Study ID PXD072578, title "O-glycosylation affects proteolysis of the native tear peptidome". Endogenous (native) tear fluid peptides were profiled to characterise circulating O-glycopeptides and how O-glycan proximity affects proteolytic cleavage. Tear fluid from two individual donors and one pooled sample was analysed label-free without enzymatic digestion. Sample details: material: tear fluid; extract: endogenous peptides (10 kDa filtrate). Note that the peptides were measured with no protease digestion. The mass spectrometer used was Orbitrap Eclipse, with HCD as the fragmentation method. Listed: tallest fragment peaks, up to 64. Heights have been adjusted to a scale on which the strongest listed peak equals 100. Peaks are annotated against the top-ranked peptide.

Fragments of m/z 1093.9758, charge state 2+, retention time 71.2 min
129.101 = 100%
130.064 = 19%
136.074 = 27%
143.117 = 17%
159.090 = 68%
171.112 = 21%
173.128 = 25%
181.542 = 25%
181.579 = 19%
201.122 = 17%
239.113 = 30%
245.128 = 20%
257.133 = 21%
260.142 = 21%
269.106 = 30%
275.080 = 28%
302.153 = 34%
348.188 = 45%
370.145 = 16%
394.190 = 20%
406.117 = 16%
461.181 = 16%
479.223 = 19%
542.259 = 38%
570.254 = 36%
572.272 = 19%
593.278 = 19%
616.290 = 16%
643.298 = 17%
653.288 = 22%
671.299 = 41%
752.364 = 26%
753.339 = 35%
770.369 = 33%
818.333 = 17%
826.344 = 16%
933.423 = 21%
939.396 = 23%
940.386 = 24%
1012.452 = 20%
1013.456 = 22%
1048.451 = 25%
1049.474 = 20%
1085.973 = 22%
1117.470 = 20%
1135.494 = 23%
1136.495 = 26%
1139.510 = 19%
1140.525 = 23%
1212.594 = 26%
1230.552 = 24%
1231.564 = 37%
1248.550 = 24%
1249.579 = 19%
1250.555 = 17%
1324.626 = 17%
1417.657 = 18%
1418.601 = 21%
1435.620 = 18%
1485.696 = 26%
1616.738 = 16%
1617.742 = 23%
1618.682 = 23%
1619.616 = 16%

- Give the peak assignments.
  y3 +KSN 348.188
y4 +M 479.223
y5 +N 593.278
y7 +WC(cam) 939.396
y9 +SI 1139.510
b2 +GL 171.112
b3 +M 302.153
b5 +MH 570.254
b6 +T 671.299
b7 +V 770.369
b8 +Y 933.423
b9 +D 1048.451
b10 +S 1135.494
b6-H2O 653.288
b7-H2O 752.364
b10-H2O 1117.470
b11-H2O 1230.552
a2 143.117
a5 542.259
imm Y 136.074
imm W 159.090
b10 isotope 1136.495

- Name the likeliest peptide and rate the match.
  GLMMHTVYDSIWC(cam)NMKSN
Est. probability: 99%